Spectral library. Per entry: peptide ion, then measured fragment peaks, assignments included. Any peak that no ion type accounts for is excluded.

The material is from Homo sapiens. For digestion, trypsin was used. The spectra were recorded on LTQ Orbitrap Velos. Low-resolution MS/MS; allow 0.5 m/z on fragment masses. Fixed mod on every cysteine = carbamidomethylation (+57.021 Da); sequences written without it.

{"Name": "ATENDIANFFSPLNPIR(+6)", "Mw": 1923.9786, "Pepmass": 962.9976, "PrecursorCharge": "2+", "ions": [[391.21, 24, "y3"], [505.28, 16, "y4"], [506.30, 6, "y4 13C"], [626.26, 9, "b6-H2O"], [644.33, 8, "b6"], [697.30, 10, "b7-H2O or y6-H2O"], [715.40, 100, "y6"], [716.40, 20, "y6 13C"], [802.44, 100, "y7"], [803.44, 23, "y7 13C"], [812.33, 16, "y14(2+) or b8-NH3"], [829.31, 10, "b8"], [877.44, 8, "y15(2+)"], [949.48, 73, "y8"], [950.53, 26, "y8 13C"], [1096.50, 34, "y9"], [1097.53, 15, "y9 13C"], [1106.37, 28, "b10-NH3"], [1107.37, 9, "b10-NH3 13C"], [1123.38, 35, "b10"], [1124.41, 16, "b10 13C"], [1192.42, 16, "b11-H2O"], [1193.41, 26, "b11-NH3"], [1194.40, 10, "b11-NH3 13C"], [1210.43, 77, "b11"], [1211.43, 34, "b11 13C"], [1264.54, 6, "y11-NH3"], [1281.53, 56, "y11"], [1282.56, 24, "y11 13C"], [1394.71, 11, "y12"], [1403.56, 6, "b13-NH3"], [1420.50, 12, "b13"], [1421.52, 7, "b13 13C"], [1534.49, 27, "b14"], [1535.52, 19, "b14 13C"], [1744.63, 9, "b16"], [1745.64, 8, "b16 13C"]]}
Posterior probability: 99%